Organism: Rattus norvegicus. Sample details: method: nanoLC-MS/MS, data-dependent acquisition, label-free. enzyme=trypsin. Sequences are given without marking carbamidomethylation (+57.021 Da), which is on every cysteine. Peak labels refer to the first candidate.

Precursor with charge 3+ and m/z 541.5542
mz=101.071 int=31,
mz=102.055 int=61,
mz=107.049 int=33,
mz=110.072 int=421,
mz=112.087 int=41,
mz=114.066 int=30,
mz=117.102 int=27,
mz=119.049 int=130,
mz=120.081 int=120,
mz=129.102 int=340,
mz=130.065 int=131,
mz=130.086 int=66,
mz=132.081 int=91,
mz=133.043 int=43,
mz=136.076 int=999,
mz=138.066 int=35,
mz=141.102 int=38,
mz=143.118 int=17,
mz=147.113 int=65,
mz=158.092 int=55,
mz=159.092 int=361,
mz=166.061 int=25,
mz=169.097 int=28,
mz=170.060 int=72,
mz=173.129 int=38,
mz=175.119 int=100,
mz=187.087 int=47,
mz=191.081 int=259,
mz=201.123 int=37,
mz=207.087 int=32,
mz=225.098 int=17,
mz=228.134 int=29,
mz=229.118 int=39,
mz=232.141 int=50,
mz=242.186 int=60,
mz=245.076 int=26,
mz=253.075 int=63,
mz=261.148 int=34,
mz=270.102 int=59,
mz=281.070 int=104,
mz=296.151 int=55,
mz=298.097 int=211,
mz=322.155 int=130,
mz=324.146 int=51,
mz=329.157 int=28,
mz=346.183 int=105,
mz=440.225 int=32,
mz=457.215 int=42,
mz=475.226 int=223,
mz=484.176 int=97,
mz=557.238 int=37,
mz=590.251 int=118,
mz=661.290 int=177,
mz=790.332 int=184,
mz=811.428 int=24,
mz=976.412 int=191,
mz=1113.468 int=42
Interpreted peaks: 175.119: y1, 232.141: y2, 346.183: y3, 475.226: y4, 590.251: y5, 661.290: y6, 790.332: y7, 976.412: y8, 1113.468: y9, 557.238: y9²⁺, 158.092: y1-NH3, 329.157: y3-NH3, 457.215: y4-H2O, 322.155: a2, 245.076: internal DE, 270.102: internal CH-CO, 296.151: internal HW-CO, 298.097: internal CH, 324.146: internal HW, 484.176: internal WCH, 102.055: imm. E, 110.072: imm. H, 112.087: imm. R-NH3, 133.043: imm. C(cam), 136.076: imm. Y, 159.092: imm. W
Candidate: YWCHWEADENGR
How sure: 98%
Mods: only the fixed ones; Precursor mass error: +2.4 ppm; Share of listed intensity explained: 65%; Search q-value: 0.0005; Protein: Polymeric immunoglobulin receptor (Pigr, P15083); Order taken from the database: Y1-C3